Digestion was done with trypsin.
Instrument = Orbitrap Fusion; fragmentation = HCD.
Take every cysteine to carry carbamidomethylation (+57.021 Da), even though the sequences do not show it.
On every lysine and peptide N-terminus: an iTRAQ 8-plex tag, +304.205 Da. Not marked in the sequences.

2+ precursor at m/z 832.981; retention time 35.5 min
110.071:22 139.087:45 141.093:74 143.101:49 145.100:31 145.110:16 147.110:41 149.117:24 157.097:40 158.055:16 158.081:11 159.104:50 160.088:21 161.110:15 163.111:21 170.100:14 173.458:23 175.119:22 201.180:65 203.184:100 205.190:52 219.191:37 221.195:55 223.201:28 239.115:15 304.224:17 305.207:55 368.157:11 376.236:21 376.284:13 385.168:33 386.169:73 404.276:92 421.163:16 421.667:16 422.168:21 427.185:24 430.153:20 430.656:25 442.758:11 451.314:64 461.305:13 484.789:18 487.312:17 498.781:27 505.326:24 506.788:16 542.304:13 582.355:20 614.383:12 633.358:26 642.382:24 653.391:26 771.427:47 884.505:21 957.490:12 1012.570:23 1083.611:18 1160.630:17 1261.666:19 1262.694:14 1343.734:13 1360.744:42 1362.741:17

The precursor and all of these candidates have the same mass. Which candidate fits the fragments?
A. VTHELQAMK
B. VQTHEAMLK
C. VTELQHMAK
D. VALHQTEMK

A = VTHELQAMK. The counts of b and y ions that match are 15 for A, 3 for B, 8 for C and 6 for D.

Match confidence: 99%
Interpreted peaks:
  110.071 H immonium
  368.157 int. THE
  376.284 a1
  404.276 b1
  442.758 b5^2+
  451.314 y1
  487.312 b2-H2O
  505.326 b2
  506.788 b6^2+
  542.304 b7^2+
  582.355 y2
  614.383 a3
  642.382 b3
  653.391 y3
  771.427 b4
  884.505 b5
  1012.570 b6
  1083.611 b7
  1160.630 y7
  1261.666 y8